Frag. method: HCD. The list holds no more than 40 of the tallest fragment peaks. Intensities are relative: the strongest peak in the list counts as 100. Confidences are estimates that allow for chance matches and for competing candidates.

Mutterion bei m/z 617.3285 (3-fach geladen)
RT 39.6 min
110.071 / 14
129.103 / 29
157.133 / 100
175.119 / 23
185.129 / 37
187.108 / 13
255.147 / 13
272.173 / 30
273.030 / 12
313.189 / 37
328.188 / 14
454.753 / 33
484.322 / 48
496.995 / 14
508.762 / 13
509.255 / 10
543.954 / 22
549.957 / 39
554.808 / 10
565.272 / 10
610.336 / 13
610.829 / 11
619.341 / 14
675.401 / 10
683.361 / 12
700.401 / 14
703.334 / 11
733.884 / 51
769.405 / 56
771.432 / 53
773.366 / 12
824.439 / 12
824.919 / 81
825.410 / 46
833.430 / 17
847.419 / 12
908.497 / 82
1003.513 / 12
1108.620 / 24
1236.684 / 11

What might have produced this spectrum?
{"AIQATEQSIHATDLVPR": 0.99}

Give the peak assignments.
mz,ion
175.119,y1
272.173,y2
484.322,y4
700.401,y6
771.432,y7
908.497,y8
454.753,y8^2+
1108.620,y10
554.808,y10^2+
1236.684,y11
683.361,y12^2+
733.884,y13^2+
769.405,y14^2+
833.430,y15^2+
185.129,b2
313.189,b3
255.147,y2-17
610.336,y11-17^2+
824.439,y15-18^2+
824.919,y15-17^2+
157.133,a2
328.188,internal DLV
110.071,immonium H

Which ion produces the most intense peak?
mz=157.133; ion=a2; description=the first 2 residues (AI), charge 1+, minus CO